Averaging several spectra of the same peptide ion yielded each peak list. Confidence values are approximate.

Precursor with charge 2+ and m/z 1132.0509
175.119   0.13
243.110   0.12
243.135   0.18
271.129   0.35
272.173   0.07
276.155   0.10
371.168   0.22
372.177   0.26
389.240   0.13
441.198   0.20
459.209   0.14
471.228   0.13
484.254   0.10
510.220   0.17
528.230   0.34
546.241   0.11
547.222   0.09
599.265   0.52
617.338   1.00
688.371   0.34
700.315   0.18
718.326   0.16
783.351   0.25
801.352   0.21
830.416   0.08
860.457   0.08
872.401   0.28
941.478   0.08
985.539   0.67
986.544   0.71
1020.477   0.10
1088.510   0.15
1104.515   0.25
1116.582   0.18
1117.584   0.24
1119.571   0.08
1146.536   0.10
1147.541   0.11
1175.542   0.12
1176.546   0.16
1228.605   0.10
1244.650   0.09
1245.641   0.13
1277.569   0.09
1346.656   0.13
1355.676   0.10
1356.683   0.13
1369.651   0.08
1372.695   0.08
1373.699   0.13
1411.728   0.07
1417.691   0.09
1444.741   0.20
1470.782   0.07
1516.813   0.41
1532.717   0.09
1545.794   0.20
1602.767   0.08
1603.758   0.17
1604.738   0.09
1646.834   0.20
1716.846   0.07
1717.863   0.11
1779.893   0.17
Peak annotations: {"276.155": "y2", "389.240": "y3", "459.209": "internal AQQM", "471.228": "internal PMLE", "547.222": "b6", "617.338": "y5", "688.371": "y6", "985.539": "y9", "986.544": "y9 M+1", "1116.582": "y10", "1117.584": "y10 M+1", "1147.541": "b12", "1244.650": "y11", "1245.641": "y11 M+1", "1355.676": "y12-17", "1356.683": "y12-17 M+1", "1372.695": "y12", "1373.699": "y12 M+1", "1716.846": "y16", "1717.863": "y16 M+1"}
Suggested sequence: AAETSSATTAQQMPSLAPMLEK, probability 90%
Modified residues: none
Monoisotopic mass: 2262.0872 Da
Backbone bonds with an ion: 9 of 21

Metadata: Taxon: Escherichia coli. Ion dissociation was performed by HCD.